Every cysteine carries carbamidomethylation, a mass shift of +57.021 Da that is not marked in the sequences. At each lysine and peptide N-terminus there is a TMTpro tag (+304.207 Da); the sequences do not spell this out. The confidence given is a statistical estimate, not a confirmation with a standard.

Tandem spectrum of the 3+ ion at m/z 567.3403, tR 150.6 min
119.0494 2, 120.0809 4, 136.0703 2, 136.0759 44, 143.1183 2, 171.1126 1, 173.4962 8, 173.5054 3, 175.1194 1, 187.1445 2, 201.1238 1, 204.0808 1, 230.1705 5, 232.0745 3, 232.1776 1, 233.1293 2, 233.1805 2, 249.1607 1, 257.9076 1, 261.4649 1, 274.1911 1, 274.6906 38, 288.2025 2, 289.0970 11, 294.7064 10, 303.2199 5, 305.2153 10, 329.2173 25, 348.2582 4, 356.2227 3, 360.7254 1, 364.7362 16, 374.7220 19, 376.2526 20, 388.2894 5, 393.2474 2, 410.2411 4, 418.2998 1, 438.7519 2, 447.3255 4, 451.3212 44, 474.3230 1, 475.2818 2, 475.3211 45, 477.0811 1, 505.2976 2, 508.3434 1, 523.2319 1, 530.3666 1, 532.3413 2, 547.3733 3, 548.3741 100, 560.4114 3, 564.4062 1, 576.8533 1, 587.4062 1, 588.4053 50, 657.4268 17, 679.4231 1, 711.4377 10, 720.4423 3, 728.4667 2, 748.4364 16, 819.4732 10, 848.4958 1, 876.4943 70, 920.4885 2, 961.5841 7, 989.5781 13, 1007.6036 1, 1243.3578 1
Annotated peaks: 451.3212: y1, 548.3741: y2, 274.6906: y2++, 711.4377: y3, 356.2227: y3++, 376.2526: b1, 475.3211: b2, 588.4053: b3, 748.4364: b4, 819.4732: b5, 876.4943: b6, 989.5781: b7, 530.3666: y2-H2O, 348.2582: a1, 447.3255: a2, 560.4114: a3, 720.4423: a4, 848.4958: a6, 961.5841: a7, 143.1183: internal GL-CO, 171.1126: internal GL, 204.0808: internal CA-CO, 232.0745: internal CA, 289.0970: internal CAG, 136.0759: imm. Y, 305.2153: tag ion
Putative peptide: AVICAGLYPK, 99%
Modifications: only the fixed ones | Chemical formula: C66[13C]14H132N14[15N]4O19S | Share of listed intensity explained: 75% | Cleavages seen: 9 of 9 | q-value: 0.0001 | Protein: ATP-dependent DNA/RNA helicase DHX36 (Dhx36, Q8VHK9) | Residues: 826-835 | Taxon: Mus musculus | Precursor neutral mass: 1698.999 Da

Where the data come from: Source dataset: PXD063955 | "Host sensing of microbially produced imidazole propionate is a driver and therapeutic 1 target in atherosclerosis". Sampled organism(s): Mus musculus. Digestion enzyme: trypsin. Instrument: Orbitrap Fusion, HCD.